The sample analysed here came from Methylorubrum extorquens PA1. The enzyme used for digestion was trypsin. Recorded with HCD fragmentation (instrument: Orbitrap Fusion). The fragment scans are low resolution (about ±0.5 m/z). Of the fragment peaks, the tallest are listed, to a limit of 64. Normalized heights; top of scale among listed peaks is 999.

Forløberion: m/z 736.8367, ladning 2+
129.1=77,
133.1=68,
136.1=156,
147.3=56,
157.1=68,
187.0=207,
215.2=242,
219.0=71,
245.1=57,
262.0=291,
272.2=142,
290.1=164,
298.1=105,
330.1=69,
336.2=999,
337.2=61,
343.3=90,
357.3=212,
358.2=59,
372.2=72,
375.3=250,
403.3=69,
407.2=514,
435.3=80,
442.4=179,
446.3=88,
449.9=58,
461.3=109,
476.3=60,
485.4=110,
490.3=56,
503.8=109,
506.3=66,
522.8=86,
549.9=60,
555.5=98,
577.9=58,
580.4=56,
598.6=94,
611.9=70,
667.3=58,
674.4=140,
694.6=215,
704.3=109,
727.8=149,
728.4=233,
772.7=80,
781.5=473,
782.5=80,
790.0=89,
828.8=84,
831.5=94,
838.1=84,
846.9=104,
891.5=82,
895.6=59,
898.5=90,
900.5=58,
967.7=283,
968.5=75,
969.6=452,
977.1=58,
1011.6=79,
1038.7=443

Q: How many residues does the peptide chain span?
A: 14 residues long.

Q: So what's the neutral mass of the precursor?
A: The neutral mass is 1471.659 Da, from (m/z − 1.00728) × 2.

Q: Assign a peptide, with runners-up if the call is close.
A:
1) YGDVAGESGFDLSR (0.99)

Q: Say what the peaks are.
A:
- 262.0: y2
- 375.3: y3
- 490.3: y4
- 694.6: y6
- 781.5: y7
- 967.7: y9
- 1038.7: y10
- 336.2: b3
- 435.3: b4
- 506.3: b5
- 157.1: y1-H2O
- 357.3: y3-H2O
- 674.4: b7-H2O
- 407.2: a4
- 727.8: parent-H2O²⁺
- 358.2: y3-H2O iso1
- 782.5: y7 iso1

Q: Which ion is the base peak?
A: m/z 336.2 is identified as b3, representing the first 3 residues (YGD), charge 1+.

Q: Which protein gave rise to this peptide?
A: BLUF domain-containing protein (KEC54_22665, A0AAX3WCS0), residues 113 to 126 (shared; other genes: 1).

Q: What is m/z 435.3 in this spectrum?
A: Ion: b4. m/z: 435.3. Corresponds to the first 4 residues (YGDV), charge 1+.